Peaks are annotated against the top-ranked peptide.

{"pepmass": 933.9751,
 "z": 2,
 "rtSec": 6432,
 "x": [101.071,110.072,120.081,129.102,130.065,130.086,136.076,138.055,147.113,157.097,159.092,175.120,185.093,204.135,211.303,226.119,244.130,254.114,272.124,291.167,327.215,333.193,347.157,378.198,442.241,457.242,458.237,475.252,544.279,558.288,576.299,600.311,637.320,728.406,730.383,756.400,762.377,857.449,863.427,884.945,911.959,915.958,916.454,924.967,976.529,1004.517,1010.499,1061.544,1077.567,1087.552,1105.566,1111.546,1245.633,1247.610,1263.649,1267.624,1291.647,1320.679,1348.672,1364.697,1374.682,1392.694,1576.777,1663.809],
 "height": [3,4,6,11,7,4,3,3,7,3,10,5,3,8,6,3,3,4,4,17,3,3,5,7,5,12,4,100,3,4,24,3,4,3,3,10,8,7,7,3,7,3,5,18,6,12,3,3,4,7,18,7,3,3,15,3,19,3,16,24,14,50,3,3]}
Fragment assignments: y1 147.113 | y2 204.135 | y3 291.167 | y4 378.198 | y5 475.252 | y6 576.299 | y7 762.377 | y8 863.427 | y9 1010.499 | y10 1111.546 | y12 1267.624 | b3 327.215 | b4 442.241 | b6 600.311 | b8 756.400 | b9 857.449 | b10 1004.517 | b11 1105.566 | b12 1291.647 | b13 1392.694 | b15 1576.777 | b16 1663.809 | y1-18 129.102 | y1-17 130.086 | y5-18 457.242 | y6-18 558.288 | b11-18 1087.552 | b11-18^2+ 544.279 | b12-18^2+ 637.320 | b13-18 1374.682 | a8 728.406 | a10 976.529 | a11 1077.567 | a12 1263.649 | a13 1364.697 | precursor-18^2+ 924.967 | internal GV 157.097 | internal PS 185.093 | internal SGV-18 226.119 | internal SGV 244.130 | internal PSS-18 254.114 | internal PSS 272.124 | Imm-F 120.081 | Imm-W 159.092
Proposed sequence: GLRDASGVTFTWTPSSGK (high, 99%)
Formula: C82H127N23O27
Explained intensity: 84%
Residues whose order the peaks leave open: G1-R3, A5-S6, G7-V8

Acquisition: The sample analysed here came from Homo sapiens. Recorded for this sample: material: stimulated saliva; extract: LysC and trypsin digest; method: nano-LC C18 reversed phase, Q Exactive HF, top12 DDA HCD. Fragmentation = HCD.